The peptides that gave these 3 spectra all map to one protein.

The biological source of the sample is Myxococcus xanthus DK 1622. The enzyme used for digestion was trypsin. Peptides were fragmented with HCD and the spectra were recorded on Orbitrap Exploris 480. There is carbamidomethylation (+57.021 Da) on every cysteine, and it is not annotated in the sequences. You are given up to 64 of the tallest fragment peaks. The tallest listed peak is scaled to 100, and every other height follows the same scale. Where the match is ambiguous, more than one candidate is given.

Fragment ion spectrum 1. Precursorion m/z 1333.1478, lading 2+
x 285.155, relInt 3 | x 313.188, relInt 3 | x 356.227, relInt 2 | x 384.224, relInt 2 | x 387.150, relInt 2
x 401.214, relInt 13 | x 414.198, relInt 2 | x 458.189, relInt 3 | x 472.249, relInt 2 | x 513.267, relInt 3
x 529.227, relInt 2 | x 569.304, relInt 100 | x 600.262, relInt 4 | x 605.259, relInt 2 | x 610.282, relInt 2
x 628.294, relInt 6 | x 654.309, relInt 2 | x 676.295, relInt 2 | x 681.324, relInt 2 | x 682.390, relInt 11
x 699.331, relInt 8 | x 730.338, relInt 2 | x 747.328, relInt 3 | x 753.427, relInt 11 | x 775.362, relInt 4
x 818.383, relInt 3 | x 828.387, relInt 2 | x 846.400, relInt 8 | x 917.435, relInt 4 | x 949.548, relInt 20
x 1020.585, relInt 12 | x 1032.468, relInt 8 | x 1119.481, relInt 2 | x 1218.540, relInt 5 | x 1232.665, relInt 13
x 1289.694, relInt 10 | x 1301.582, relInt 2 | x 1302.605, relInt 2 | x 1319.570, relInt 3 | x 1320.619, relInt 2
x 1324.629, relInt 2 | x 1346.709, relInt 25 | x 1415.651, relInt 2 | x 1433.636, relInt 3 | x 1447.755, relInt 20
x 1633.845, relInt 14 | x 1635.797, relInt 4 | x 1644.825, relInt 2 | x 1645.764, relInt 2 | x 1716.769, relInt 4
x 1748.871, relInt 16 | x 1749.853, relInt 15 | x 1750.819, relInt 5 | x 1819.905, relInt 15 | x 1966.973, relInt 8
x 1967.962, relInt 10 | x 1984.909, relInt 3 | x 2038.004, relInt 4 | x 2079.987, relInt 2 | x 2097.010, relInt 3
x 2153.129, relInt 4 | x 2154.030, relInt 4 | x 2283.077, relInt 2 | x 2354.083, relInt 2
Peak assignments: [(285.155, "internal AAAA"), (313.188, "b4"), (356.227, "a5"), (384.224, "b5"), (387.150, "internal AAED"), (401.214, "y3"), (472.249, "y4"), (513.267, "b6"), (569.304, "y5"), (610.282, "b7-H2O"), (628.294, "b7"), (681.324, "b8-H2O"), (682.390, "y6"), (699.331, "b8"), (753.427, "y7"), (828.387, "b9-H2O"), (846.400, "b9"), (917.435, "b10"), (949.548, "y9"), (1020.585, "y10"), (1032.468, "b11"), (1218.540, "b12"), (1232.665, "y12"), (1289.694, "y13"), (1301.582, "b13-H2O"), (1324.629, "p-NH3 2+"), (1346.709, "y14"), (1433.636, "b15"), (1447.755, "y15"), (1633.845, "y16"), (1716.769, "b18"), (1748.871, "y17"), (1819.905, "y18"), (1966.973, "y19"), (1967.962, "y19 iso1"), (2038.004, "y20"), (2097.010, "b22")]
ID: VAAAAEDAFADWTGGPDAPVAIPAPER
How sure: 0.99
Lower-ranked matches: nothing close

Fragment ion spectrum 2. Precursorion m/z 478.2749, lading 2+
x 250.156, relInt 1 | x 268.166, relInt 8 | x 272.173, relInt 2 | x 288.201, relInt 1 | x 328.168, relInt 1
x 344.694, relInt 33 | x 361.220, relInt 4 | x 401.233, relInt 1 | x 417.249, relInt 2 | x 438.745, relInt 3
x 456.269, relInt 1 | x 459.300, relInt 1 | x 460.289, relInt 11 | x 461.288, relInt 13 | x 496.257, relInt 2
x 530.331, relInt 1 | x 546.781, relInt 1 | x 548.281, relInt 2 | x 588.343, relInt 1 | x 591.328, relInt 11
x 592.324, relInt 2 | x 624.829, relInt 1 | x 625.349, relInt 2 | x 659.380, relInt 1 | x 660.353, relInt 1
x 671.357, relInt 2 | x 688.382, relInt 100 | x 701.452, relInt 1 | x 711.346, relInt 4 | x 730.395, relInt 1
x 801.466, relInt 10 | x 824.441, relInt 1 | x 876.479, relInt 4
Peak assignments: [(250.156, "b3-H2O"), (268.166, "b3"), (328.168, "internal PMV"), (344.694, "y6 2+"), (361.220, "y3"), (401.233, "y7 2+"), (460.289, "y4"), (496.257, "b5"), (591.328, "y5"), (671.357, "y6-NH3"), (688.382, "y6"), (801.466, "y7")]
ID: GPLPMVSVR
How sure: 0.99
Lower-ranked matches: nothing close

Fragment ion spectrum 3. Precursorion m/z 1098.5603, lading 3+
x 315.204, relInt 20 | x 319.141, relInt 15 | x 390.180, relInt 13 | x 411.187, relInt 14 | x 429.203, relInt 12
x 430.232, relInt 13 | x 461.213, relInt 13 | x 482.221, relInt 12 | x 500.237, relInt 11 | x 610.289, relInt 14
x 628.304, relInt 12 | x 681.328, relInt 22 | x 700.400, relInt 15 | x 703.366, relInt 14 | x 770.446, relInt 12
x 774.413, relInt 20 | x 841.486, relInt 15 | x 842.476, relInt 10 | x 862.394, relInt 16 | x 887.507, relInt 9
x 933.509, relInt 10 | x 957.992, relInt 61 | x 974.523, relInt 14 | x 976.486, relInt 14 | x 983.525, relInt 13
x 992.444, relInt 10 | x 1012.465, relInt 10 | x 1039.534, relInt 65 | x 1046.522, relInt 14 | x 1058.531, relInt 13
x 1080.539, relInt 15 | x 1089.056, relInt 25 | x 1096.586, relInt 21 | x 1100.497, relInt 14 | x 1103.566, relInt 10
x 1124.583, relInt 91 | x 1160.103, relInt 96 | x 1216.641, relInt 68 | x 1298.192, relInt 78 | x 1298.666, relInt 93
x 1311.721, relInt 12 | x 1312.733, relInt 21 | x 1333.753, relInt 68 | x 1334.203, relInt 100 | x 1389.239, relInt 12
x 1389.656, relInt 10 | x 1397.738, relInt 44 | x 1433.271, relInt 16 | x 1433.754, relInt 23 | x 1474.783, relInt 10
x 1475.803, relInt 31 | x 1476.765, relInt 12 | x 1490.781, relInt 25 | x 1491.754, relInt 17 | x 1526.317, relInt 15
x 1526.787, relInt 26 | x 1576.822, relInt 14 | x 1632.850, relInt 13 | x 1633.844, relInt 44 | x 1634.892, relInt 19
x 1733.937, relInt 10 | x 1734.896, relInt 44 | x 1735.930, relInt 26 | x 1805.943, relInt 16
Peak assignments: [(411.187, "b4-H2O"), (429.203, "b4"), (482.221, "b5-H2O"), (500.237, "b5"), (610.289, "b6-H2O"), (628.304, "b6"), (681.328, "b7-H2O"), (703.366, "y7"), (774.413, "y8"), (862.394, "b8"), (887.507, "y9"), (957.992, "y18 2+"), (974.523, "y10"), (1039.534, "y19 2+"), (1046.522, "b10"), (1103.566, "y11"), (1124.583, "y21 2+"), (1160.103, "y22 2+"), (1216.641, "b12"), (1298.192, "y24 2+"), (1397.738, "y26 2+"), (1476.765, "b14"), (1490.781, "y28 2+")]
ID: ELADAQAYLAGLYPLRTETNESIAGSIAEAR
How sure: 0.99
Lower-ranked matches: nothing close

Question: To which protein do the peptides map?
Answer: Peptidase, M16 (Pitrilysin) family (MXAN_3713, Q1D624).

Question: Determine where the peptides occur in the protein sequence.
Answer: GPLPMVSVR (65-73), VAAAAEDAFADWTGGPDAPVAIPAPER (243-269), ELADAQAYLAGLYPLRTETNESIAGSIAEAR (382-412).

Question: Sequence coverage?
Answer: The protein has 479 residues and they cover 67 of them (14%).